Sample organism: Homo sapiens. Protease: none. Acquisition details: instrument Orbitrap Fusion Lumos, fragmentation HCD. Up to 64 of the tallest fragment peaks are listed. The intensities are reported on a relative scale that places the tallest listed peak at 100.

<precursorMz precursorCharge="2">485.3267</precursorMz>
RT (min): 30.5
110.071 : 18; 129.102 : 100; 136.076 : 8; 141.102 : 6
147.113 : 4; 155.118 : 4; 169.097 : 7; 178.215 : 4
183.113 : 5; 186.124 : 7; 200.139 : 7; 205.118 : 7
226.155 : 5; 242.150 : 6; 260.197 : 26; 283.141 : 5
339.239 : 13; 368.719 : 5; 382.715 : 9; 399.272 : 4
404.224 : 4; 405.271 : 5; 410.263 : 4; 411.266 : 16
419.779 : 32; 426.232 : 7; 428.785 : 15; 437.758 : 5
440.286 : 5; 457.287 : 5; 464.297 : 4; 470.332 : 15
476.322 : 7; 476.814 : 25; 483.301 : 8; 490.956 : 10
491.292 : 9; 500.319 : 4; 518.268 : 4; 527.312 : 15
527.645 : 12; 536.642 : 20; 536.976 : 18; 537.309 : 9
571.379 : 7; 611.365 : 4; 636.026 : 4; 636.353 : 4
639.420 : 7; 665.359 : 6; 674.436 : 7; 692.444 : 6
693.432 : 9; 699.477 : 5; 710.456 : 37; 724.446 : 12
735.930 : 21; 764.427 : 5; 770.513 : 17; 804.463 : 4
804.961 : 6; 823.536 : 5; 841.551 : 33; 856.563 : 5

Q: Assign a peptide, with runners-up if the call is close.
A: KAAKTPLKI
Certainty: 0.99

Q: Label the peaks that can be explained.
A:
m/z 183.11: b2-NH3
m/z 200.14: b2
m/z 242.15: b5-NH3^2
m/z 260.20: y2
m/z 339.24: internal PLK
m/z 399.27: b4
m/z 411.27: b8-NH3^2
m/z 419.78: b8^2
m/z 440.29: internal KTPL
m/z 470.33: y4
m/z 476.32: precursor-H2O^2
m/z 476.81: precursor-NH3^2
m/z 500.32: b5
m/z 571.38: y5
m/z 692.44: b7-H2O
m/z 693.43: b7-NH3
m/z 699.48: y6
m/z 710.46: b7
m/z 770.51: y7
m/z 823.54: y8-H2O
m/z 841.55: y8